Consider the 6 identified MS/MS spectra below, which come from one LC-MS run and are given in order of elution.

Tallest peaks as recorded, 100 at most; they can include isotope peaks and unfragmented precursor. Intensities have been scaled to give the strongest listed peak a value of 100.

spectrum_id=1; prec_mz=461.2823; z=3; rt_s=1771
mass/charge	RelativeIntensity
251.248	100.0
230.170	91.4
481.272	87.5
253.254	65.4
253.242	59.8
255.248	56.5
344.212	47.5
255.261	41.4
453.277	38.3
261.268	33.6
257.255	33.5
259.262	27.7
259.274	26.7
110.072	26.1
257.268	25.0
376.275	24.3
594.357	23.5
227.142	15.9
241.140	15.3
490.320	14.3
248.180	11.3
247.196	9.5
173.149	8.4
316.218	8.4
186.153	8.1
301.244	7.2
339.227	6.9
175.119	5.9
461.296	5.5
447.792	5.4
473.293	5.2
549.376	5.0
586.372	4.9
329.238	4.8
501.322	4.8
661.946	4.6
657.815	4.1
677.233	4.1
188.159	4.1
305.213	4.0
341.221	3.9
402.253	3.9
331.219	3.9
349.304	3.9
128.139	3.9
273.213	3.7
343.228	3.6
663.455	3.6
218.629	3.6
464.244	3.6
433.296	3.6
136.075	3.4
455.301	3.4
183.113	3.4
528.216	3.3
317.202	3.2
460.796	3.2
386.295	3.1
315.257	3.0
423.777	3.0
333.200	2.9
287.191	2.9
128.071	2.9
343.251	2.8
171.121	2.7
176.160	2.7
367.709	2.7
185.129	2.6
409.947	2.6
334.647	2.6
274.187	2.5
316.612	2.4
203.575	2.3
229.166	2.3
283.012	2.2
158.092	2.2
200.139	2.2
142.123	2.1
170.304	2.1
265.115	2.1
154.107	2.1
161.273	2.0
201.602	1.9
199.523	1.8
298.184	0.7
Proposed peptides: {"[TMT6plex]-NHLANLNK[TMT6plex]": "95%"}
Calculated mass: 1380.8243 Da
Precursor neutral mass: 1380.825 Da
Interpreted peaks: 110.072 = immonium H | 128.139 = reporter | 230.170 = intact tag | 241.140 = b2++ | 316.218 = a1 | 333.200 = b4++ | 344.212 = b1 | 376.275 = y1 | 453.277 = a2 | 464.244 = b2-NH3 | 473.293 = y2-NH3 | 481.272 = b2 | 490.320 = y2 | 586.372 = y3-NH3 | 594.357 = b3

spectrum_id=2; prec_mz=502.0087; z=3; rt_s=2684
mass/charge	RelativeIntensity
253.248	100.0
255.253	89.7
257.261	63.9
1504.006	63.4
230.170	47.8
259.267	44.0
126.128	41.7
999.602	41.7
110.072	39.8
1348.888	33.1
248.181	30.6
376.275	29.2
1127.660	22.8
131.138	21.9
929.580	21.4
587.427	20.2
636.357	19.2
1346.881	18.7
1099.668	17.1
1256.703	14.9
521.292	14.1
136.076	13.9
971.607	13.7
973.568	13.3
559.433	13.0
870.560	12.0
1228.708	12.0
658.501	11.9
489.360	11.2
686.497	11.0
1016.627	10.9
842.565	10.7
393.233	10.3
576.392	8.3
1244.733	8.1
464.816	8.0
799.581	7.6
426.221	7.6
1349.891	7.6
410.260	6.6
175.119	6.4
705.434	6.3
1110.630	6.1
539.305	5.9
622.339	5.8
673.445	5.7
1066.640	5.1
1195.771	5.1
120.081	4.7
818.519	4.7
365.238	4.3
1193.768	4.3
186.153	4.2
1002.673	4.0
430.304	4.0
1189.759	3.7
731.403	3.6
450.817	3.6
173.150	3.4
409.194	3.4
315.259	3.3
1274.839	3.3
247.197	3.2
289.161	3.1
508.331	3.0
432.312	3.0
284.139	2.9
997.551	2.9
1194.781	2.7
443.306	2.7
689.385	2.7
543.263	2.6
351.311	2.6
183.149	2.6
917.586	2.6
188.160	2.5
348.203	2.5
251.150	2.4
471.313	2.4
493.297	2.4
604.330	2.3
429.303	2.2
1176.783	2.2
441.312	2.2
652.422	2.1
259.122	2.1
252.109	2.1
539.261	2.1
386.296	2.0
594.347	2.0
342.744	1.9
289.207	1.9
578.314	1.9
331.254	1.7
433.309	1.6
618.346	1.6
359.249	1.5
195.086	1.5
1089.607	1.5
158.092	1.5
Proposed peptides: {"[TMT6plex]-K[TMT6plex]VLESIK[TMT6plex]": "90%"}
Calculated mass: 1503.0005 Da
Precursor neutral mass: 1503.004 Da
Interpreted peaks: 126.128 = reporter | 131.138 = reporter | 230.170 = intact tag | 359.249 = y1-NH3 | 376.275 = y1 | 464.816 = b4++ | 489.360 = y2 | 508.331 = b5++ | 559.433 = a1 | 576.392 = y3 | 587.427 = b1 | 658.501 = a2 | 686.497 = b2 | 705.434 = y4 | 799.581 = b3 | 818.519 = y5 | 917.586 = y6 | 1504.006 = precursor

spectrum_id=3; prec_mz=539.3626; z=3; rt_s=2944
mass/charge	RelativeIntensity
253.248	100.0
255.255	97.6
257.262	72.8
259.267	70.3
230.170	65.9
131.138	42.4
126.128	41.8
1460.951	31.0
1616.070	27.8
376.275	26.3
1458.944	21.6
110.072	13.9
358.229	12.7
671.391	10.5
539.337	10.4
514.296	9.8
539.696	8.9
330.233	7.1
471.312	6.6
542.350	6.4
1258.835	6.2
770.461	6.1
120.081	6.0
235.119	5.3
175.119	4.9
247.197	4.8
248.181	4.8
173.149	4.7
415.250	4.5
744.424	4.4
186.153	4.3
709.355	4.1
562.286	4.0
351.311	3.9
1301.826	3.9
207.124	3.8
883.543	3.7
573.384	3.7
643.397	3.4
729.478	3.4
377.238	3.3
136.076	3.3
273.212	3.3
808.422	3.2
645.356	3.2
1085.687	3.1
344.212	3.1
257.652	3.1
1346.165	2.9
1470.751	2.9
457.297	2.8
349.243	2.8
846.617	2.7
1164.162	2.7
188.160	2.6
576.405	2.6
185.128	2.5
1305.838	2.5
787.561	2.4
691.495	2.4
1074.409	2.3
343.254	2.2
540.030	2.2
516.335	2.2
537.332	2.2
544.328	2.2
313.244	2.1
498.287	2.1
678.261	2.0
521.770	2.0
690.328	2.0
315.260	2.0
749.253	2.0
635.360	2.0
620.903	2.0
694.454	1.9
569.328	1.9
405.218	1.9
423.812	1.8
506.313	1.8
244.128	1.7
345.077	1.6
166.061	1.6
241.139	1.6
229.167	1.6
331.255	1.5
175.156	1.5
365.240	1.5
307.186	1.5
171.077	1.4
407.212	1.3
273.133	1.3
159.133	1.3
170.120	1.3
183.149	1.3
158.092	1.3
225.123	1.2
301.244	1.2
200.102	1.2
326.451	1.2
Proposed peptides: {"[TMT6plex]-QLAEVLK[TMT6plex]K[TMT6plex]": "90%"}
Calculated mass: 1615.0641 Da
Precursor neutral mass: 1615.066 Da
Interpreted peaks: 126.128 = reporter | 131.138 = reporter | 230.170 = intact tag | 330.233 = a1 | 358.229 = b1 | 376.275 = y1 | 423.812 = y3++ | 471.312 = b2 | 542.350 = b3 | 573.384 = y6++ | 620.903 = b7++ | 643.397 = a4 | 671.391 = b4 | 770.461 = b5 | 846.617 = y3 | 883.543 = b6 | 1616.070 = precursor

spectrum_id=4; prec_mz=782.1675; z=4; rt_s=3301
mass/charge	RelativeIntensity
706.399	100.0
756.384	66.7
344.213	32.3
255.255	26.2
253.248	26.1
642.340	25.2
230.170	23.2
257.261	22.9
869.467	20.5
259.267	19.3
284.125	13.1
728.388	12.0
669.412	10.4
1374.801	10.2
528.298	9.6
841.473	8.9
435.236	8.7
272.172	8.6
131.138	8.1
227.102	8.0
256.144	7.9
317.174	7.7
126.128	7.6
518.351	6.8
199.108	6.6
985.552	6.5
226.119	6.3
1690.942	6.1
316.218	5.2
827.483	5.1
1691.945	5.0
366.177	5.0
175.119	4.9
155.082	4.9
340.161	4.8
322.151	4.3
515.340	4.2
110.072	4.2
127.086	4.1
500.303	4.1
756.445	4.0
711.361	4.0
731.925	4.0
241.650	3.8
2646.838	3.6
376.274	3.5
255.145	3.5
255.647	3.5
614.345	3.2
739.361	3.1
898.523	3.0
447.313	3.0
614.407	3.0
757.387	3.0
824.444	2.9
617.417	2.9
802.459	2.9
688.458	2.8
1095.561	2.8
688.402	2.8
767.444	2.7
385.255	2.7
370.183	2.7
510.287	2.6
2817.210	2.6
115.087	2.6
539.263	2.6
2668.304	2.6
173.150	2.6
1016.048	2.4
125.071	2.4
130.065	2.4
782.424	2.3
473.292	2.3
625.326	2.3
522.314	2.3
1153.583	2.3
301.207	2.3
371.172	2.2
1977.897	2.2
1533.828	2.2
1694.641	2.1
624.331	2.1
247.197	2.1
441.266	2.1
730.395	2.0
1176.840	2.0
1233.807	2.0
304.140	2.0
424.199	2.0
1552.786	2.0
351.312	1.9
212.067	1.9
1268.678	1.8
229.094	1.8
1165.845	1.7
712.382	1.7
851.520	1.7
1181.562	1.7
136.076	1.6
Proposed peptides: {"[TMT6plex]-NPSNNLPEGPWSAASPVK[TMT6plex]DPSHLPR": "99%"}
Calculated mass: 3124.6460 Da
Precursor neutral mass: 3124.641 Da
Interpreted peaks: 110.072 = immonium H | 126.128 = reporter | 127.086 = GP-CO internal | 131.138 = reporter | 155.082 = GP internal | 175.119 = y1 | 199.108 = PE-CO internal | 227.102 = PE internal | 229.094 = NN internal | 230.170 = intact tag | 255.145 = y2-NH3 | 272.172 = y2 | 284.125 = PEG internal | 304.140 = PSH-H2O internal | 316.218 = a1 | 322.151 = PSH internal | 344.213 = b1 | 371.172 = PWS internal | 385.255 = y3 | 435.236 = PSHL internal | 441.266 = b2 | 473.292 = K[TMT6plex]D internal | 500.303 = a3 | 510.287 = b3-H2O | 522.314 = y4 | 528.298 = b3 | 614.345 = a4 | 624.331 = b4-H2O | 642.340 = b4 | 669.412 = PVK[TMT6plex]D internal | 706.399 = y6 | 728.388 = a5 | 739.361 = b5-NH3 | 756.384 = b5 | 757.387 = b5 iso1 | 802.459 = y13++ | 841.473 = a6 | 869.467 = b6 | 1016.048 = y17++ | 1095.561 = b8 | 1374.801 = y10 | 1690.942 = y14 | 1691.945 = y14 iso1

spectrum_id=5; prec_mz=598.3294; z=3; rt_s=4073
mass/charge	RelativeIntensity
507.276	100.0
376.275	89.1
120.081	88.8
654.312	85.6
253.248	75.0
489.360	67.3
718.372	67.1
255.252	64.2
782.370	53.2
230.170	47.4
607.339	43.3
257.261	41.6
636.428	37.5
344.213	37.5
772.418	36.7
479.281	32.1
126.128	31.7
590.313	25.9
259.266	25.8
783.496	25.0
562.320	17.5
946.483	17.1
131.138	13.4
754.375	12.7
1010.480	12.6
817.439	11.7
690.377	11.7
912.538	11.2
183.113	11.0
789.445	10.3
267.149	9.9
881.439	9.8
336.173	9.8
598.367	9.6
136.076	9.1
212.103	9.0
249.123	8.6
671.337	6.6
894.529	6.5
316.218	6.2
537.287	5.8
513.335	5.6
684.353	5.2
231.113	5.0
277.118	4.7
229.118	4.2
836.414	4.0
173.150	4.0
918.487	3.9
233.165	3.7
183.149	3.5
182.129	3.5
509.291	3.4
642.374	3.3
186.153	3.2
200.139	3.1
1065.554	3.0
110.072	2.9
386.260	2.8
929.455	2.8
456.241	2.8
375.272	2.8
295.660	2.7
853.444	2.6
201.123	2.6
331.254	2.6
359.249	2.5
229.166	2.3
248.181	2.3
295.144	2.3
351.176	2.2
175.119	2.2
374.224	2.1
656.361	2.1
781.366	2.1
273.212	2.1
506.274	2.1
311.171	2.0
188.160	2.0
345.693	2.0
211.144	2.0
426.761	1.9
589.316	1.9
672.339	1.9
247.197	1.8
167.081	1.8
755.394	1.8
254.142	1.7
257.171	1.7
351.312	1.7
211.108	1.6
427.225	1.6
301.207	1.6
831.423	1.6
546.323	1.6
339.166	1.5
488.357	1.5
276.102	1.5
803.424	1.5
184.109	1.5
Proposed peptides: {"[TMT6plex]-NYM[Oxidation]QVEFFLK[TMT6plex]": "99%"}
Calculated mass: 1791.9635 Da
Precursor neutral mass: 1791.966 Da
Interpreted peaks: 120.081 = immonium F | 126.128 = reporter | 131.138 = reporter | 136.076 = immonium Y | 201.123 = VE-CO internal | 211.108 = VE-H2O internal | 229.118 = VE internal | 230.170 = intact tag | 249.123 = EF-CO internal | 267.149 = FF-CO internal | 276.102 = M[Oxidation]Q internal | 277.118 = EF internal | 295.144 = FF internal | 316.218 = a1 | 344.213 = b1 | 359.249 = y1-NH3 | 376.275 = y1 | 479.281 = a2 | 489.360 = y2 | 507.276 = b2 | 590.313 = b3-CH4SO | 636.428 = y3 | 654.312 = b3 | 718.372 = b4-CH4SO | 754.375 = a4 | 782.370 = b4 | 783.496 = y4 | 817.439 = b5-CH4SO | 853.444 = a5 | 881.439 = b5 | 894.529 = y5-H2O | 912.538 = y5 | 946.483 = b6-CH4SO | 1010.480 = b6

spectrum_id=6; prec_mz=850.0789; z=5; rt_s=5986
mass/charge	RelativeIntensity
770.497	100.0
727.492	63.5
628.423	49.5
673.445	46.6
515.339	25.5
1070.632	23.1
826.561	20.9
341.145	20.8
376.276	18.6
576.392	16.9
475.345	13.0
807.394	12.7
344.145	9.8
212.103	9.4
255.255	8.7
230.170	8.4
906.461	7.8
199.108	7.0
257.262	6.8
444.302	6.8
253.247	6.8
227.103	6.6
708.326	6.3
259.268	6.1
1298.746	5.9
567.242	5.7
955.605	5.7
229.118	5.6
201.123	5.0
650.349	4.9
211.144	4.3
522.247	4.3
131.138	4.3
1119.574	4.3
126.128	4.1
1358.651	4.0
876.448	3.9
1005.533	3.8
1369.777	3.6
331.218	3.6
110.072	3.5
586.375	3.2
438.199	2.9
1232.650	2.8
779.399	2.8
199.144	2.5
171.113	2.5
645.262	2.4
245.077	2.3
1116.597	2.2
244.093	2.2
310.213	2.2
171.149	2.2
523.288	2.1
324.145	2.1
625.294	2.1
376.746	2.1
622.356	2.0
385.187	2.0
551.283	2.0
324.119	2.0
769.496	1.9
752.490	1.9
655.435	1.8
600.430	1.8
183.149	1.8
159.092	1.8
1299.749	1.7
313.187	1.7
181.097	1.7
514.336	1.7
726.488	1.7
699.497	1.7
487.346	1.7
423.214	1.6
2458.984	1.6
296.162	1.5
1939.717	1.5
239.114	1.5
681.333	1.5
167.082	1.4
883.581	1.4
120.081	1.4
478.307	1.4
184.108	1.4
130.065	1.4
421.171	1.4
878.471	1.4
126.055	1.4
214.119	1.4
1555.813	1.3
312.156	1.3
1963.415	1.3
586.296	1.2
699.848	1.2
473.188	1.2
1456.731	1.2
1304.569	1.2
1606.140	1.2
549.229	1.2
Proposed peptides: {"[TMT6plex]-TLAIVVEDIDAPEPNEPLVPWTHWVVVNIPPTVK[TMT6plex]": "90%"}
Calculated mass: 4245.3495 Da
Precursor neutral mass: 4245.358 Da
Interpreted peaks: 110.072 = immonium H | 126.128 = reporter | 131.138 = reporter | 159.092 = immonium W | 171.113 = PT-CO internal | 171.149 = VV-CO internal | 181.097 = PT-H2O internal | 183.149 = PL-CO internal | 184.108 = PN-CO internal | 199.108 = PT internal | 199.144 = VV internal | 201.123 = TV internal | 211.144 = PL internal | 212.103 = PN internal | 214.119 = VN internal | 227.103 = PE internal | 229.118 = VE internal | 230.170 = intact tag | 239.114 = TH internal | 244.093 = NE internal | 245.077 = ED internal | 296.162 = PPT internal | 310.213 = PLV internal | 313.187 = VVN internal | 324.145 = HW internal | 331.218 = b1 | 341.145 = EPN internal | 344.145 = VED internal | 376.276 = y1 | 376.746 = y5-H2O++ | 385.187 = PWT internal | 423.214 = HWV internal | 438.199 = PEPN internal | 444.302 = b2 | 473.188 = EDID internal | 475.345 = y2 | 487.346 = a3 | 515.339 = b3 | 522.247 = PWTH internal | 551.283 = PNEPL internal | 567.242 = PEPNE internal | 576.392 = y3 | 600.430 = a4 | 628.423 = b4 | 650.349 = PNEPLV internal | 655.435 = y4-H2O | 673.445 = y4 | 699.497 = a5 | 708.326 = PWTHW internal | 727.492 = b5 | 752.490 = y5-H2O | 770.497 = y5 | 807.394 = PWTHWV internal | 826.561 = b6 | 883.581 = y6 | 955.605 = b7 | 1070.632 = b8 | 1298.746 = b10 | 1299.749 = b10 iso1 | 1369.777 = b11

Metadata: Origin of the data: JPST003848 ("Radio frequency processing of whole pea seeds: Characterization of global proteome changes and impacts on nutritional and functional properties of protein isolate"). The sample derives from Lathyrus oleraceus subsp. oleraceus. Sample conditions: material: seed protein isolate. Digest: trypsin. Data were collected on Q Exactive.